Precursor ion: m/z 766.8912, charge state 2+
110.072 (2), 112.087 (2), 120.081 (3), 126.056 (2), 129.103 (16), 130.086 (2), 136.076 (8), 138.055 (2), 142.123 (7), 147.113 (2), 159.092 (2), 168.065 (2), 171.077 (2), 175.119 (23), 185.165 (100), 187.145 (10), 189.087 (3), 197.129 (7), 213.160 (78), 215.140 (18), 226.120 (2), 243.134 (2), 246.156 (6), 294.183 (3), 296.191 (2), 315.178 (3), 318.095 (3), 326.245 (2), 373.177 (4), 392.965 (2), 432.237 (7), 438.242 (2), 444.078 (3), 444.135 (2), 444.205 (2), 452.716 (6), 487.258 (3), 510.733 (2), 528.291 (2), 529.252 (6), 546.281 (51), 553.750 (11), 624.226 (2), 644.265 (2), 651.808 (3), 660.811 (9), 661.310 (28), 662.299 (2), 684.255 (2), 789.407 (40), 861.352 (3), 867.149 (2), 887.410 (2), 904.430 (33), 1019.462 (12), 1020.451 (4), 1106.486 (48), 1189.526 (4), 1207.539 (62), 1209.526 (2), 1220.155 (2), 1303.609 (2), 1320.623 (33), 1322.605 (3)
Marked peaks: 185.17 (a2+), 213.16 (b2+), 1207.54 (y10+), 546.28 (y4+), 1106.49 (y9+), 789.41 (y6+), 1320.62 (y11+), 904.43 (y7+), 661.31 (y5+), 175.12 (y1+), 215.14 (int. LT), 1019.46 (y8+), 553.75 (y9++), 187.15 (int. LT-CO), 660.81 (y11++), 432.24 (y3+), 197.13 (int. LT-H2O), 529.25 (y4-NH3+), 246.16 (y2+), 452.72 (y7++), 1189.53 (y10-H2O+), 318.10 (int. SDD), 651.81 (y11-H2O++), 189.09 (int. TS), 1303.61 (y11-NH3+), 159.09 (immonium W), 112.09 (immonium R-NH3), 887.41 (y7-NH3+), 171.08 (int. TS-H2O), 326.25 (b3+), 444.21 (y7-NH3++)
Peptide candidates:
1) LVLTSDDKDNWAR	0.99
Elemental formula: C66H105N19O23
Precursor mass error: +3.1 ppm
Protein match: Transcription elongation factor GreA (greA, A0AA87NKW6)
Location: 248-260
Observed mass: 1531.768 Da

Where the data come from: The sample: material: cell pellet. enzyme=trypsin. The instrument was Q Exactive.